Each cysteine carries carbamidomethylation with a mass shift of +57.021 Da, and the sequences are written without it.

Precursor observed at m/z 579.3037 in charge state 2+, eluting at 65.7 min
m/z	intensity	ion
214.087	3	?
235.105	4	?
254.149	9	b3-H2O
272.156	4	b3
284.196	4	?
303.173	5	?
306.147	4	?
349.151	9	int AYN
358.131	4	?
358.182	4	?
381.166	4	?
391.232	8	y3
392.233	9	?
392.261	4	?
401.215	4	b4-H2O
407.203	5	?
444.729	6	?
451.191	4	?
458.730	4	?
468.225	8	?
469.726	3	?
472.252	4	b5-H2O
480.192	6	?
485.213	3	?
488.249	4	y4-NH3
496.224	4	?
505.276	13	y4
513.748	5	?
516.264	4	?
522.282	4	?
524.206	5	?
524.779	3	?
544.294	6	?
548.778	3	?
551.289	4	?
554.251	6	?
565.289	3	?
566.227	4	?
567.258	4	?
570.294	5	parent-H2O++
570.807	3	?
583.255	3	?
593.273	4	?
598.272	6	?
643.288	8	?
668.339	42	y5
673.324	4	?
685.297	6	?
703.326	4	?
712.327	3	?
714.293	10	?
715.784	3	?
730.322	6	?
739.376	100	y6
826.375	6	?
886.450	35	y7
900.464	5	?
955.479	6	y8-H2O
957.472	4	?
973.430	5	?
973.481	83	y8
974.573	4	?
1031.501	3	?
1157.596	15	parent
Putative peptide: AISFAYNFPK
P(correct): 99%
Molecular formula: C57H80N12O14
Mass error: +1.0 ppm
Intensity explained: 60%
Backbone bonds with an ion: 6 of 9
Measured neutral mass: 1156.593 Da
Order not fixed by the main ion series: A1-I2, F8-K10

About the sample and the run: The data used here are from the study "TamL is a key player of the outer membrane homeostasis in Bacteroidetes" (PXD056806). The material is from Flavobacterium johnsoniae. Sample conditions: medium: CYE medium. The peptides come from proteins digested with trypsin. Tandem mass spectra were obtained on timsTOF Pro.